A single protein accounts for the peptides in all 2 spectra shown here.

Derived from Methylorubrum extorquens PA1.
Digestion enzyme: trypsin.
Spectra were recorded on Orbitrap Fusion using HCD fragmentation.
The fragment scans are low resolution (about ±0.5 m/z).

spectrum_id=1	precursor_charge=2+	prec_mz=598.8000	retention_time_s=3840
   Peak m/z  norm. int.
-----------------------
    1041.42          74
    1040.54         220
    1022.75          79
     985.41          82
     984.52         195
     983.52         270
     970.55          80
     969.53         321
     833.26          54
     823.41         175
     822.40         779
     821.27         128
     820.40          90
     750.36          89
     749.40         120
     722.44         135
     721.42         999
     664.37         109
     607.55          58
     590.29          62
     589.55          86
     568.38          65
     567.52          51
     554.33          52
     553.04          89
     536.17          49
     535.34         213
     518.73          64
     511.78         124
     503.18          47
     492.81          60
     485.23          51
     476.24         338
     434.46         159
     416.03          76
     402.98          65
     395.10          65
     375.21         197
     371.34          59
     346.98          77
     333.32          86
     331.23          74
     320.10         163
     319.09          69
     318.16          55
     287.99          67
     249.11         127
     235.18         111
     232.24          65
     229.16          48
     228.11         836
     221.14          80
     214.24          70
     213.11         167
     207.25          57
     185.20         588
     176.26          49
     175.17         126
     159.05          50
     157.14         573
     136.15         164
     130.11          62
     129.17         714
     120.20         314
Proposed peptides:
  (carb)-IAFTGETTTGR (prob. 90%)
Matched peaks: 120.20 immonium F; 129.17 a1+; 157.14 b1+; 175.17 y1+; 228.11 b2+; 232.24 y2+; 333.32 y3+; 375.21 b3+; 434.46 y4+; 476.24 b4+; 485.23 y9++; 535.34 y5+; 536.17 y5+ iso1; 664.37 y6+; 721.42 y7+; 722.44 y7+ iso1; 822.40 y8+; 823.41 y8+ iso1; 969.53 y9+; 970.55 y9+ iso1; 1040.54 y10+; 1041.42 y10+ iso1

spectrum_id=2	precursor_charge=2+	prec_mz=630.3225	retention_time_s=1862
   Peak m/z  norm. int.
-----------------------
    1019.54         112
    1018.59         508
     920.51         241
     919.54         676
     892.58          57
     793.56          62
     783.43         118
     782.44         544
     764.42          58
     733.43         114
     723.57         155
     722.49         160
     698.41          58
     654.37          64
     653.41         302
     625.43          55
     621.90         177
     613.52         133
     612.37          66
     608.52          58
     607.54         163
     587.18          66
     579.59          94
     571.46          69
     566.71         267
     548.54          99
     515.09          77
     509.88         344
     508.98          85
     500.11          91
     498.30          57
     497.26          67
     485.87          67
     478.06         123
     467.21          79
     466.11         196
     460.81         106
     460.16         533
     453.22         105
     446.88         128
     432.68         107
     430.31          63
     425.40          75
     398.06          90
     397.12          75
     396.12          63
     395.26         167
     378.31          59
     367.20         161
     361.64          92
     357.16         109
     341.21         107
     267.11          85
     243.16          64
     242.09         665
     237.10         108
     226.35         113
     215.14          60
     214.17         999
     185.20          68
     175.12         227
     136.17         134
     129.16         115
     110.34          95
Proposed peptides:
  (cam)-ALVHESIYDR (prob. 85%)
Matched peaks: 110.34 immonium H; 129.16 b1+; 136.17 immonium Y; 175.12 y1+; 214.17 a2+; 242.09 b2+; 341.21 b3+; 453.22 y3+; 460.16 y7++ or b4-H2O+; 509.88 y8++; 566.71 y9++ or y4+; 607.54 b5+; 608.52 b5+ iso1; 653.41 y5+; 654.37 y5+ iso1; 764.42 y6-H2O+; 782.44 y6+; 783.43 y6+ iso1; 919.54 y7+; 920.51 y7+ iso1; 1018.59 y8+; 1019.54 y8+ iso1

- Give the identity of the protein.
  Aldehyde dehydrogenase (aldA, A0A1S1P1Q5).

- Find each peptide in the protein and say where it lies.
  IAFTGETTTGR (237-247), ALVHESIYDR (308-317).

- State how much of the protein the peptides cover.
  21 of 507 residues (4%).